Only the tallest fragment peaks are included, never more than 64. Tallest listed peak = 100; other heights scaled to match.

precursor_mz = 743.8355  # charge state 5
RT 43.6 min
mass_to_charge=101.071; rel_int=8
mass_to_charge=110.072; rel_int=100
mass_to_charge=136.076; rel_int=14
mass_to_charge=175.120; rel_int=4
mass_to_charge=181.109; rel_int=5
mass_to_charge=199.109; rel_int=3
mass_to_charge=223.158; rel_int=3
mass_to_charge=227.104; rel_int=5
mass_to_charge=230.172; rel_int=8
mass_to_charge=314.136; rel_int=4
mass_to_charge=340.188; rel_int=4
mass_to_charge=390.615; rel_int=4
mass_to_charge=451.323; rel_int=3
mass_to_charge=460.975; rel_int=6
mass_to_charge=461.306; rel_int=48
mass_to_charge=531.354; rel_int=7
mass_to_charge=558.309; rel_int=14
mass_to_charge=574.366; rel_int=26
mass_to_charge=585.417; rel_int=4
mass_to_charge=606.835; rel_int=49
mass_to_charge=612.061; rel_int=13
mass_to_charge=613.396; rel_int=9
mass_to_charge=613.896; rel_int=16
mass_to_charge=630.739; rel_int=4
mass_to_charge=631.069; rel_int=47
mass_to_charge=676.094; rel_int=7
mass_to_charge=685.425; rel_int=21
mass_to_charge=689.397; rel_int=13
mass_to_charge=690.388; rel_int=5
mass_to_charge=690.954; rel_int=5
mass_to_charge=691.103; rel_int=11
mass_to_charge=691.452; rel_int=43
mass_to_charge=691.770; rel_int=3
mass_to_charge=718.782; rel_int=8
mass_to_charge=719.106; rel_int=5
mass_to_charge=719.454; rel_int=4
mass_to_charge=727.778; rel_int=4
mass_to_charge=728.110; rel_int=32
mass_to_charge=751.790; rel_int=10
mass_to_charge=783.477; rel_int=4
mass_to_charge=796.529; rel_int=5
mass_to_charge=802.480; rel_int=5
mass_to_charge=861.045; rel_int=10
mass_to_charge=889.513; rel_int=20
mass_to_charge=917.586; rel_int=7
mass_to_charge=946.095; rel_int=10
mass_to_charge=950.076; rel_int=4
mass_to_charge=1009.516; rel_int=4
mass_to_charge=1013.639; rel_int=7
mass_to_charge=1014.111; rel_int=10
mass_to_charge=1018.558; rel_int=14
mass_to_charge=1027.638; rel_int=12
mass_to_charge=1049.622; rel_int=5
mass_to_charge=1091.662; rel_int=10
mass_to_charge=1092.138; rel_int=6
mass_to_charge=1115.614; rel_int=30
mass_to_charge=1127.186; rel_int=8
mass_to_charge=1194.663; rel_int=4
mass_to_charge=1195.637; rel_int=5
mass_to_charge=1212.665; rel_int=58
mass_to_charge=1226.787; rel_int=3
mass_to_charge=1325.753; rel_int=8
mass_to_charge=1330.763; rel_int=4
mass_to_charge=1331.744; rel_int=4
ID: [+304.2071]-K[+304.2071]K[+304.2071]PDPLEIGYQAHLPPESLSQLVSR - 99%
Chemical formula: C150[13C]21H279N37[15N]6O47 | Backbone bonds with an ion: 17 of 24 | Source protein: Protein bassoon (Bsn, O88737) | Taxon: Mus musculus | Order taken from the database: K1-K2, P3-D4, P5-L6, S20-S24
Identified fragments: immonium Q (101.071), immonium H (110.072), immonium Y (136.076), y1+ (175.120), int(PE-CO) (199.109), int(PE) (227.104), int(PES) (314.136), int(PLE) (340.188), b2+++ (390.615), b4+++ (461.306), b6+++ (531.354), y10++ (558.309), b7+++ (574.366), b2++ (585.417), y11++ (606.835), b8+++ (612.061), b9+++ (631.069), b10+++ (685.425), y6+ (689.397), b4++ (691.452), b11+++ (728.110), b12+++ (751.790), b6++ (796.529), y7+ (802.480), b7++ (861.045), y8+ (889.513), b8++ (917.586), b9++ (946.095), y9+ (1018.558), b10++ (1027.638), b11++ (1091.662), y10+ (1115.614), b12++ (1127.186), y11-H2O+ (1194.663), y11-NH3+ (1195.637), y11+ (1212.665), y12+ (1325.753)

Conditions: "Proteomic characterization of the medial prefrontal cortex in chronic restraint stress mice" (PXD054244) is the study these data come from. The sample originates from Mus musculus. Cleaved with trypsin. What were the spectra measured on? Orbitrap Fusion Lumos.